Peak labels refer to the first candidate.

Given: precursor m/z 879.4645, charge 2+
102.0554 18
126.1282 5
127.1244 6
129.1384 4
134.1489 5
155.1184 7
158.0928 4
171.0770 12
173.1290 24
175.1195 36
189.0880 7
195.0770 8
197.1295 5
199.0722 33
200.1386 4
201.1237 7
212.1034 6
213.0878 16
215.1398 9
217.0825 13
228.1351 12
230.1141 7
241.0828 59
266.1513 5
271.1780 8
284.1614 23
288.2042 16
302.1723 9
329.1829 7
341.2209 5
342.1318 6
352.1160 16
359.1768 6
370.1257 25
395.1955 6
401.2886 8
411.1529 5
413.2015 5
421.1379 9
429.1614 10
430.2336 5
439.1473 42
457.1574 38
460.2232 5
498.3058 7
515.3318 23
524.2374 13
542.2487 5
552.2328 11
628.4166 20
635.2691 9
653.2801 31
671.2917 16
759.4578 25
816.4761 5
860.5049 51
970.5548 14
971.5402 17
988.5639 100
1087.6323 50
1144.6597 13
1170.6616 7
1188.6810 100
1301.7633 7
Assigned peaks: 175.1195 is y1 +R, 288.2042 is y2 +L, 401.2886 is y3 +I, 515.3318 is y4 +N, 628.4166 is y5 +I, 759.4578 is y6 +M, 860.5049 is y7 +T, 988.5639 is y8 +Q, 1087.6323 is y9 +V, 1188.6810 is y10 +T, 1301.7633 is y11 +I, 241.0828 is b2 +Q[Ammonia-loss]E, 370.1257 is b3 +E, 457.1574 is b4 +S, 671.2917 is b6 +IT, 158.0928 is y1-NH3, 271.1780 is y2-NH3, 498.3058 is y4-NH3, 970.5548 is y8-H2O, 971.5402 is y8-NH3, 1170.6616 is y10-H2O, 352.1160 is b3-H2O, 439.1473 is b4-H2O, 552.2328 is b5-H2O, 653.2801 is b6-H2O, 213.0878 is a2, 342.1318 is a3, 429.1614 is a4, 173.1290 is int. SI-CO, 189.0880 is int. ES-CO, 197.1295 is int. IT-H2O, 199.0722 is int. ES-H2O, 200.1386 is int. VQ-CO, 201.1237 is int. SI, 212.1034 is int. QT-H2O, 215.1398 is int. IT, 217.0825 is int. ES, 228.1351 is int. VQ, 230.1141 is int. QT, 284.1614 is int. SIT-H2O, 302.1723 is int. SIT, 329.1829 is int. TVQ, 341.2209 is int. INI, 359.1768 is int. MIN, 430.2336 is int. TVQT, 460.2232 is int. VQTM, 102.0554 is imm. E
Call: Q[Ammonia-loss]EESITVQTMINILR
How sure: moderate, 70%
Neutral mass: 1756.914 Da

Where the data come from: Material from Mus musculus was analysed. Conditions of this sample: material: medial prefrontal cortex. Proteins were cut into peptides with trypsin. Source instrument: Orbitrap Fusion Lumos.